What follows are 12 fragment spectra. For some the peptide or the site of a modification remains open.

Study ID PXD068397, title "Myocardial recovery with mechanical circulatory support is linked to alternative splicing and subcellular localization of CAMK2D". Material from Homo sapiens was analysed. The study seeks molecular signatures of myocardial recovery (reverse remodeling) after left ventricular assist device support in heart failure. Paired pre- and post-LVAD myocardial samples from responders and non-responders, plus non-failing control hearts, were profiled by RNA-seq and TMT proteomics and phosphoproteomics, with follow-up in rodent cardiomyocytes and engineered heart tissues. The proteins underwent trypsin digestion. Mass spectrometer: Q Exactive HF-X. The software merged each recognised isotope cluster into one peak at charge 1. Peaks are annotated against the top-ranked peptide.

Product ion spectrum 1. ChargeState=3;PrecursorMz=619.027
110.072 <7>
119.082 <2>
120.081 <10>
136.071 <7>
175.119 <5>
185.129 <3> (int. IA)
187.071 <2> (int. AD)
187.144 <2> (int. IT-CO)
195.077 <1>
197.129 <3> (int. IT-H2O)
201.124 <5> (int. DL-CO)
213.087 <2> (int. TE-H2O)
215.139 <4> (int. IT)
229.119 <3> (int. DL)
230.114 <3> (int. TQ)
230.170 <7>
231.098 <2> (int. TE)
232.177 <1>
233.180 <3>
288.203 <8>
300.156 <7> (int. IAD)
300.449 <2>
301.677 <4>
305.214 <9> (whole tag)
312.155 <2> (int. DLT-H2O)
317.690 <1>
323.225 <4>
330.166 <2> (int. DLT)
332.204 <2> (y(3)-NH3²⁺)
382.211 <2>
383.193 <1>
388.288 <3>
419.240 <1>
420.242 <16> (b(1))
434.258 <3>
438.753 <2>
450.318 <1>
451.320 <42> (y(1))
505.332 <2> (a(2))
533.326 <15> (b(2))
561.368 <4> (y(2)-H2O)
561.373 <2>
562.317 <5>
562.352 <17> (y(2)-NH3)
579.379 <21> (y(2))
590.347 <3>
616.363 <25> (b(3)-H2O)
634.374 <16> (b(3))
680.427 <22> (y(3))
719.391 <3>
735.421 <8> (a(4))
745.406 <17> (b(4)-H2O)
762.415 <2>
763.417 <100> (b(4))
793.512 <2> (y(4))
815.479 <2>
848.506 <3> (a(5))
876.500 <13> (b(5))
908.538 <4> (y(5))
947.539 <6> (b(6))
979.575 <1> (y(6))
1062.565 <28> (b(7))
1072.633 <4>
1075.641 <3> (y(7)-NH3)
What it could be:
1) (+304.21)-N(+0.98)ITEIADLTQK(+304.21): confident
Formula: C69[13C]14H141N15[15N]4O27
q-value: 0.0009
Organism: Homo sapiens

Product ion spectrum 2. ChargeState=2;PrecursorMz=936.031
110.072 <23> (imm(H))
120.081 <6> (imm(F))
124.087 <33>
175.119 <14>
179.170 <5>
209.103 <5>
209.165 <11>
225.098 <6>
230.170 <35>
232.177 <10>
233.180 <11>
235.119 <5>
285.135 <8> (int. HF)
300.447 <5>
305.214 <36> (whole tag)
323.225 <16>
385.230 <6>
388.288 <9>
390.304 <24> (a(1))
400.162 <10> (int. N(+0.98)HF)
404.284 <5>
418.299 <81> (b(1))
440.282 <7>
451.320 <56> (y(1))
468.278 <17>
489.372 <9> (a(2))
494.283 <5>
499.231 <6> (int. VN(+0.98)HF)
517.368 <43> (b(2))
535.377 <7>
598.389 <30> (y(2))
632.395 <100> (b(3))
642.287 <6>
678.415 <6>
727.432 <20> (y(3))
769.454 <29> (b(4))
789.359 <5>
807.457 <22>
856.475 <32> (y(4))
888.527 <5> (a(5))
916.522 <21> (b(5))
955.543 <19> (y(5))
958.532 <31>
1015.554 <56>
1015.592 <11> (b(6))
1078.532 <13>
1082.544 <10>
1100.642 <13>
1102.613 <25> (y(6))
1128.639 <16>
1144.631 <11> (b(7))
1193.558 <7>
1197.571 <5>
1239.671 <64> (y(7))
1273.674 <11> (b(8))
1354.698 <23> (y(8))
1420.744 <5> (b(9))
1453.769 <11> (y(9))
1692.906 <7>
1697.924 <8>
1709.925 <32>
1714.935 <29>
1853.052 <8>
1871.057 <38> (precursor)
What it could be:
1) (+304.21)-LVN(+0.98)HFVEEFK(+304.21): confident
Formula: C76[13C]14H137N15[15N]4O23
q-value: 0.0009
Organism: Homo sapiens

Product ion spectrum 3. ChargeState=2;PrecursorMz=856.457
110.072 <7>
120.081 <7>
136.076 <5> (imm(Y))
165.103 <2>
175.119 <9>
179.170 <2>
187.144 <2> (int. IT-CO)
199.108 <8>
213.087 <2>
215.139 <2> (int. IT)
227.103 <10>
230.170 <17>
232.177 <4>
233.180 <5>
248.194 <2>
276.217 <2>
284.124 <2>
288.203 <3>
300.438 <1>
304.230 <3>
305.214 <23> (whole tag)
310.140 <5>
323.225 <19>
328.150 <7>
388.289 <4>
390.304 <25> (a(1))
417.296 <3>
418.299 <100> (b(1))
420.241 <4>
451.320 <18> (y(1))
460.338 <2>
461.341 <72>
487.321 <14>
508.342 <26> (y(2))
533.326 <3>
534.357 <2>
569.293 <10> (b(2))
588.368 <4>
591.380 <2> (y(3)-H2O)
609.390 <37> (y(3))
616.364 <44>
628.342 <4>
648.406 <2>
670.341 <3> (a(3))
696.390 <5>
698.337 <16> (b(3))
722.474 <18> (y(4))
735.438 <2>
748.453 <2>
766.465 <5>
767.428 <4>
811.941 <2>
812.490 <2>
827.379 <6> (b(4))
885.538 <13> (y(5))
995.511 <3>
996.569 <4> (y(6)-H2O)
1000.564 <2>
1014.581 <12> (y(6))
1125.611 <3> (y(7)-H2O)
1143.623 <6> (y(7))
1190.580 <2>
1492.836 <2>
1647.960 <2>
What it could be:
1) (+304.21)-IC(+47.98)EEYITGK(+304.21): fairly confident
Formula: C62[13C]14H124N12[15N]4O25S
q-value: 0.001
Organism: Homo sapiens

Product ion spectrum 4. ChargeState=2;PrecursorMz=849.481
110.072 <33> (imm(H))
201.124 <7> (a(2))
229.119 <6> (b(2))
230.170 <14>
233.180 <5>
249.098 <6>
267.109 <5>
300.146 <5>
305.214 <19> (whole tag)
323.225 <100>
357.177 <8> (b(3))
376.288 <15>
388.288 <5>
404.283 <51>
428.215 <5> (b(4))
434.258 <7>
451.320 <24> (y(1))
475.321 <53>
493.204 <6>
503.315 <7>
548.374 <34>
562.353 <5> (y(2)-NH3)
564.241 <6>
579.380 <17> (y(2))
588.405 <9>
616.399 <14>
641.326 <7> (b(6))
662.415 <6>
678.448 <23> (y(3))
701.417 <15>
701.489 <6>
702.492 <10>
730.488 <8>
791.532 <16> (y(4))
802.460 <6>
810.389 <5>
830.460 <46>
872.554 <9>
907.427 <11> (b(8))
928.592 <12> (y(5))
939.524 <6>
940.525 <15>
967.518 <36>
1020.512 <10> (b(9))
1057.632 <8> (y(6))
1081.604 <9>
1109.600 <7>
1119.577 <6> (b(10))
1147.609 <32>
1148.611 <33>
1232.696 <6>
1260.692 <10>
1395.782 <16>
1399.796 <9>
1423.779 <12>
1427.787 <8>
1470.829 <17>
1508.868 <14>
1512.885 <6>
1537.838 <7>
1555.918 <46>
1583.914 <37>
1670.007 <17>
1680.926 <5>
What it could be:
1) DLQANVEHLVQK(+304.21): confident
Formula: C68[13C]7H125N19[15N]2O23
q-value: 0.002
Organism: Homo sapiens

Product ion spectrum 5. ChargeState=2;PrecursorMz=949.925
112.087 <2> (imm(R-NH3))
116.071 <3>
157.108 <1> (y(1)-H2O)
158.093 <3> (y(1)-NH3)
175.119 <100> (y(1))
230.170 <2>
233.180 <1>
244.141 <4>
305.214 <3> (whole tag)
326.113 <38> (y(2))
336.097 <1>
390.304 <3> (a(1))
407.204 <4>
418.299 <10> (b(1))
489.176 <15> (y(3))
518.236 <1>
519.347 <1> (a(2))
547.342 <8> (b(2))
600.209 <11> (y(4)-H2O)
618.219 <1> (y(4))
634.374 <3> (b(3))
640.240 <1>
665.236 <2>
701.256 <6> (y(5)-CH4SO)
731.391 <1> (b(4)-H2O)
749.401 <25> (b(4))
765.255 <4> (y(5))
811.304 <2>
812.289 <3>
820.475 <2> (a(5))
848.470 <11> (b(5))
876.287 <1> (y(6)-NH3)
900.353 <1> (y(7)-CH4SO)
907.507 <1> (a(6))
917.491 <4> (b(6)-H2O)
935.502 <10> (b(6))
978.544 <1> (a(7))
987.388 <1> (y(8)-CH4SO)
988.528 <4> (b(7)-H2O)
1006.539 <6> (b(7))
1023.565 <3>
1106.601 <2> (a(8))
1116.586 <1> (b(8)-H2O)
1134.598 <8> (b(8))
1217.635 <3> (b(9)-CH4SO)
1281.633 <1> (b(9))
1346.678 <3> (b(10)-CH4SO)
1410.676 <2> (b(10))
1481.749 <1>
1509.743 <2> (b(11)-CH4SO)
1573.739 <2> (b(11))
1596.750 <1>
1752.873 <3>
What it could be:
1) (+304.21)-LESDVSAQM(+15.99)EYC(+47.98)R: fairly confident
Formula: C70[13C]7H124N18[15N]2O31S2
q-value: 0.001
Organism: Homo sapiens

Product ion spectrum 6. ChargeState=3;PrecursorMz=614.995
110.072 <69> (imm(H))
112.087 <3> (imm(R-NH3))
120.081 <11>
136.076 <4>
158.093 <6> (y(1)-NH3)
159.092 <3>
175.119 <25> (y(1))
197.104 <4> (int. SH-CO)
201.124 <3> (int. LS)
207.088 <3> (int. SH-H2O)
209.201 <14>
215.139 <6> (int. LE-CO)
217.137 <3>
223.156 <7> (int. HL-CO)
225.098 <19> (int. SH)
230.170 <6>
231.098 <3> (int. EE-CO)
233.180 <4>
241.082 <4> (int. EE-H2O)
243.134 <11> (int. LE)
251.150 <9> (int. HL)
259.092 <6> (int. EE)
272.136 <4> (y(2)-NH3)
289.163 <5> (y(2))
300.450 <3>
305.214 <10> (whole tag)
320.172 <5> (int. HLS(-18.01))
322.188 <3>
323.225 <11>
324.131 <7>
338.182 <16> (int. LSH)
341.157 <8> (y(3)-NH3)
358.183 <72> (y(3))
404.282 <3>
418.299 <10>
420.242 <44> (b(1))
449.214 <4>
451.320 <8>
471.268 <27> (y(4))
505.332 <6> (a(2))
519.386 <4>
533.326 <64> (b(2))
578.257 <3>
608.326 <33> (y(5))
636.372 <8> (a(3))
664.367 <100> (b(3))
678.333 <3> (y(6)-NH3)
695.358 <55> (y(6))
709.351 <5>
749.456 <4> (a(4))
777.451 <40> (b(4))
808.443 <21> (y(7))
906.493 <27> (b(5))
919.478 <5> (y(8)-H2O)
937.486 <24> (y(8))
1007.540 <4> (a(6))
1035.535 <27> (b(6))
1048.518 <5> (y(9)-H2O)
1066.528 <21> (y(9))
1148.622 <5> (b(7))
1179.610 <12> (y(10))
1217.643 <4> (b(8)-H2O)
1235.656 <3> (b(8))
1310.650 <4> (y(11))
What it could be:
1) (+304.21)-DIMLEELSHLS(-18.01)NR: fairly confident
Formula: C73[13C]7H132N20[15N]2O25S
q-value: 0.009
Organism: Homo sapiens

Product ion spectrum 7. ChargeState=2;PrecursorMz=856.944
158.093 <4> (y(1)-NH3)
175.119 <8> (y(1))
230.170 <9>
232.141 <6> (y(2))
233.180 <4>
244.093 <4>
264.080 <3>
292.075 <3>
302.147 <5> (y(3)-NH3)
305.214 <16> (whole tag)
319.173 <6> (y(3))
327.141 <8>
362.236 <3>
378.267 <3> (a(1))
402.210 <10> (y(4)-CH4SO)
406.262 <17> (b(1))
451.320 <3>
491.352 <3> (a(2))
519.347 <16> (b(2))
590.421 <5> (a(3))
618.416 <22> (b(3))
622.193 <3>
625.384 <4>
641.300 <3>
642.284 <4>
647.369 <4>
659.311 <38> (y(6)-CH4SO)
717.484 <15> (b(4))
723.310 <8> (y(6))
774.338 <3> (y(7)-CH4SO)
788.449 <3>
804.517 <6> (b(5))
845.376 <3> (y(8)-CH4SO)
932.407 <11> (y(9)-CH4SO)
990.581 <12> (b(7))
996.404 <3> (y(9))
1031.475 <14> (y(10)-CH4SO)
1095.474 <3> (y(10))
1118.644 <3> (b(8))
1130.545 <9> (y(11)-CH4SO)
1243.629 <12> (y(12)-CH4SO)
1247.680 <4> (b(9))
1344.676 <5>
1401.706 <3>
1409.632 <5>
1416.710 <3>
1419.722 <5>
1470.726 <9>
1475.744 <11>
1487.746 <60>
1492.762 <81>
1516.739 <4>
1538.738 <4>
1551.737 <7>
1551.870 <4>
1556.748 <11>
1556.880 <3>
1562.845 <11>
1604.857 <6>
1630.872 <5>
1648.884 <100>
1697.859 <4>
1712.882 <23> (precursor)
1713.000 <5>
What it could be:
1) (+304.21)-TLVVSADQEM(+15.99)SGR: confident
Formula: C64[13C]7H122N18[15N]2O26S
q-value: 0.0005
Organism: Homo sapiens

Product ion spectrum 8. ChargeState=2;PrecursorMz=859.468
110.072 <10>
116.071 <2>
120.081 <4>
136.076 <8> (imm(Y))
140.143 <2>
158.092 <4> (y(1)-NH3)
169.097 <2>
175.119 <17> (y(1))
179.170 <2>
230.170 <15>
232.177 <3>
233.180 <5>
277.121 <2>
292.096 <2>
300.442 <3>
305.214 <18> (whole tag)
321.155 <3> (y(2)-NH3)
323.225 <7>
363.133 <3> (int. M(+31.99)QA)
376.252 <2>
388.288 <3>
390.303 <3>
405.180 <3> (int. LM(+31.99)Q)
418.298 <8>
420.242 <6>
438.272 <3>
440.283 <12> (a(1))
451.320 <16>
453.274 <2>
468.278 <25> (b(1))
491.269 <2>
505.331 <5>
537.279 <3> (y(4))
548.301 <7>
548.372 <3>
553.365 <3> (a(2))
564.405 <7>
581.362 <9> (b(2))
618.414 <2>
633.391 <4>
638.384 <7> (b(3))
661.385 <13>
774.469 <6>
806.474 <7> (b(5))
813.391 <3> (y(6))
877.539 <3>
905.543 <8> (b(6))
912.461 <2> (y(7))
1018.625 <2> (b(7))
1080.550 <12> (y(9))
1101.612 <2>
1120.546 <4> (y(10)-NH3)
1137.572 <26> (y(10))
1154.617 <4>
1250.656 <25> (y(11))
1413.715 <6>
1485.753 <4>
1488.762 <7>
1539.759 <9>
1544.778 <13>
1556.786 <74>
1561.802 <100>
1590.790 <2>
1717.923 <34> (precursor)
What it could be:
1) (+304.21)-YLGPAVLM(+31.99)QAYR: fairly confident
Formula: C72[13C]7H125N17[15N]2O21S
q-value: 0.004
Organism: Homo sapiens

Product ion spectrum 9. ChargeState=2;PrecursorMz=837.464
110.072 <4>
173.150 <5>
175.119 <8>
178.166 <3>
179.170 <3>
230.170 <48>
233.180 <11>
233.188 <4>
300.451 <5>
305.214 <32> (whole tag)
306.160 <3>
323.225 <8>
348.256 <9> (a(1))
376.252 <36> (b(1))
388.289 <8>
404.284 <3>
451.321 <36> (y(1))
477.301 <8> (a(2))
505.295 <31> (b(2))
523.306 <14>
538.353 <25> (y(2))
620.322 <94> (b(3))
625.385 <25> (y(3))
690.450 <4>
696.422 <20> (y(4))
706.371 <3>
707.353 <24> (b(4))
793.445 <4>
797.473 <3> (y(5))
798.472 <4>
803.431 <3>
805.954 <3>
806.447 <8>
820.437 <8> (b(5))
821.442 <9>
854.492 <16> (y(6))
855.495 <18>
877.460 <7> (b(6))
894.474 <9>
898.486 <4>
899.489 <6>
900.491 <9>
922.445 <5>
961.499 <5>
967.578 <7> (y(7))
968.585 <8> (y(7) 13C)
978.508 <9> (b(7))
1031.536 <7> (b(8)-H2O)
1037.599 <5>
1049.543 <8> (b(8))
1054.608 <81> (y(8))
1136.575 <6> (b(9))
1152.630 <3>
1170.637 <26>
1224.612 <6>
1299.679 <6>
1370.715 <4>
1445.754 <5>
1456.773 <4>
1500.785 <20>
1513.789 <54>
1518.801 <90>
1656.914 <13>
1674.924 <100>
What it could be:
1) (+304.21)-AEN(+0.98)SIGTASSK(+304.21): confident
Formula: C58[13C]14H122N14[15N]4O26
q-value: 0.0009
Organism: Homo sapiens

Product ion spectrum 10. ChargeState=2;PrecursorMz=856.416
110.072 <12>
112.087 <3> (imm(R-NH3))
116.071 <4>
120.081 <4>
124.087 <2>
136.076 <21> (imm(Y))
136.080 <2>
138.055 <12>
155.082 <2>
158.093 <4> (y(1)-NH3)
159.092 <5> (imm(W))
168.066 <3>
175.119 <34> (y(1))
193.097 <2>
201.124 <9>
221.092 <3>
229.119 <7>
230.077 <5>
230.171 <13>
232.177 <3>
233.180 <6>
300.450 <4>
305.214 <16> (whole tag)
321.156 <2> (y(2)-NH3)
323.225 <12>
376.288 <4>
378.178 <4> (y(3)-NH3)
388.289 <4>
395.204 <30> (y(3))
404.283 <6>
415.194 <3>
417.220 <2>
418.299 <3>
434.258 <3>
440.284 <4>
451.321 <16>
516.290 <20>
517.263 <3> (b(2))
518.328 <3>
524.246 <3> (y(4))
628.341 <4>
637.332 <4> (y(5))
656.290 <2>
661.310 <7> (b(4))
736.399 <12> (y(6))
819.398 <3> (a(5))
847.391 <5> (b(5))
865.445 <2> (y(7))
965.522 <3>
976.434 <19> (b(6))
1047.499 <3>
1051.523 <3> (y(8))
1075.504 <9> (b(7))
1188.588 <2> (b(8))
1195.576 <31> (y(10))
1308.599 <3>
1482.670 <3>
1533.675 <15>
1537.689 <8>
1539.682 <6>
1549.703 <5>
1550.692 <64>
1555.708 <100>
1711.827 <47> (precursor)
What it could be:
1) (+304.21)-D(-18.01)DGSWEVIEGYR: tentative
2) (+304.21)-DD(-18.01)GSWEVIEGYR: tentative
The fragments leave the site open.

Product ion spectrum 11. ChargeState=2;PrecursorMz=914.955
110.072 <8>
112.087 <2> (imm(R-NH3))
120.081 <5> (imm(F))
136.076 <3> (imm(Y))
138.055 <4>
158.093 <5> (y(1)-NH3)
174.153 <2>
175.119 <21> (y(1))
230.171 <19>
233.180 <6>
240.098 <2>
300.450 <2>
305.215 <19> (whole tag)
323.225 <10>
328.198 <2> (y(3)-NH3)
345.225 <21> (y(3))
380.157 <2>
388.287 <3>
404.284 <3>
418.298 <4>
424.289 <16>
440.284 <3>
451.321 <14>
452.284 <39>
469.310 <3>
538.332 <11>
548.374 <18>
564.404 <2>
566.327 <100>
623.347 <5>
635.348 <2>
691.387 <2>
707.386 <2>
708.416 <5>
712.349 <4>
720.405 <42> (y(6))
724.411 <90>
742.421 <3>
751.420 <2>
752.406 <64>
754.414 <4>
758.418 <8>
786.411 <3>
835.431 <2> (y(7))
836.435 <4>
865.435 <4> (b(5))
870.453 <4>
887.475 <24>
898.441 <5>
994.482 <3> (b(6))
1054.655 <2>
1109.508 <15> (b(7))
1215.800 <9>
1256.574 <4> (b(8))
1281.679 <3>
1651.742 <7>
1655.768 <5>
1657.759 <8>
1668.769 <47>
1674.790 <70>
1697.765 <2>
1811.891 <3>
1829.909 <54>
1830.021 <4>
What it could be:
1) (+304.21)-E(-18.01)QGTYEDFVEGLR: doubtful
2) (+304.21)-EQGT(-18.01)YEDFVEGLR: doubtful
The fragments leave the site open.

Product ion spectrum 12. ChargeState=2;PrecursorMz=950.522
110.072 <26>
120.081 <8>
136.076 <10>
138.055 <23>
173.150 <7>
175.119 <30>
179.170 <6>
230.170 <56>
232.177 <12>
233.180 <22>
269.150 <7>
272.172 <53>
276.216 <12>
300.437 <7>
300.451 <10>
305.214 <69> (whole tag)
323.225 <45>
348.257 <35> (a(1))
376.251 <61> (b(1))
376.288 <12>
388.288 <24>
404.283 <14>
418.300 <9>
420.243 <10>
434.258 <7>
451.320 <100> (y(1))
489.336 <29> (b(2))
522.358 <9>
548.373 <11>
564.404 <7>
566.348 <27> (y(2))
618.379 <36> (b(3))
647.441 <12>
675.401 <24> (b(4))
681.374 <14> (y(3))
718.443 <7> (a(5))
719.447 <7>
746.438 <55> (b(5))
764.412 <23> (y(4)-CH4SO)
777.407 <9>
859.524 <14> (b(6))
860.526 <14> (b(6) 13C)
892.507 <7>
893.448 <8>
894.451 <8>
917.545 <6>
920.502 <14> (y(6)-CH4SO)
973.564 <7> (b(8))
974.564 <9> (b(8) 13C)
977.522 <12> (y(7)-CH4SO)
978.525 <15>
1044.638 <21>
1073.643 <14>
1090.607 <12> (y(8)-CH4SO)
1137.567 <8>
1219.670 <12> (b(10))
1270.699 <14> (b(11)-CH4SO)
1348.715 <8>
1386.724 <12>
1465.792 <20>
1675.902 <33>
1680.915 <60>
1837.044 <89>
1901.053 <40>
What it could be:
1) (+304.21)-ALEGALGGVM(+15.99)DDK(+304.21): confident
Formula: C69[13C]14H140N16[15N]4O27S
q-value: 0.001
Organism: Homo sapiens